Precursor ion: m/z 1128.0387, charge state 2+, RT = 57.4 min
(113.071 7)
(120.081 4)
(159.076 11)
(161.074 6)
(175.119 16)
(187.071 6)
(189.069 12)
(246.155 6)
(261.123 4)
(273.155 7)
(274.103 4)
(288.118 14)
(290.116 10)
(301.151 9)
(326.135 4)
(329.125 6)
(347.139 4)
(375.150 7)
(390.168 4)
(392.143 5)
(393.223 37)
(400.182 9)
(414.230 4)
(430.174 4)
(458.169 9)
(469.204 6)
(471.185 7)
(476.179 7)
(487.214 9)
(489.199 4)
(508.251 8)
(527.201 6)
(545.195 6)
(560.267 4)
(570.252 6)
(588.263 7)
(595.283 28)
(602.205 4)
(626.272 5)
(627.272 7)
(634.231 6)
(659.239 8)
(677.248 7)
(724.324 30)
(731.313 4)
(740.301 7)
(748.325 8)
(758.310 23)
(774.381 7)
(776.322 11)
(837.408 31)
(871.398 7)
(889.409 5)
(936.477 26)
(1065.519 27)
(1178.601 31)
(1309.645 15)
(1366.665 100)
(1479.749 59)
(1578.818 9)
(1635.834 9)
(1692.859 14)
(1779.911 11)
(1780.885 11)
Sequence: MQSESGGVIGM[Oxidation]IEVIEADFAR
Confidence in the match: firm
Calculated monoisotopic mass: 2254.0610 Da
Matched intensity: 51%
Bonds covered: 12 of 20
From protein: Tubulin-specific chaperone A (PCOR1329_LOCUS4157, A0ABN9PLZ8)
Residues: 30-50
Peptide ends: one end was not made by the enzyme
Residues the ladder does not order: M1-S3, M11-A17
Ion assignments: 120.081 (Imm-F), 159.076 (int. AD-CO), 175.119 (y1), 187.071 (int. AD), 246.155 (y2), 274.103 (int. ESG), 301.151 (int. SGGV), 329.125 (b3-H2O), 347.139 (b3), 390.168 (int. M[Oxidation]IE), 393.223 (y3), 458.169 (b4-H2O), 476.179 (b4), 508.251 (y4), 659.239 (b7-H2O), 677.248 (b7), 748.325 (a8), 758.310 (b8-H2O), 776.322 (b8), 871.398 (b9-H2O), 889.409 (b9), 1309.645 (y11), 1366.665 (y12), 1479.749 (y13), 1578.818 (y14), 1635.834 (y15), 1692.859 (y16)

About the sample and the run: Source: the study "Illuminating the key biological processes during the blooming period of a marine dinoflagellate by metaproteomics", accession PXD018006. Organism(s): Prorocentrum donghaiense. Recorded for this sample: material: cells (field phytoplankton); setting: coastal sea, dinoflagellate bloom area; extract: tryptic peptides, high-pH reversed-phase fraction. Cleaved with trypsin. Instrument: Q Exactive HF; fragmentation: HCD.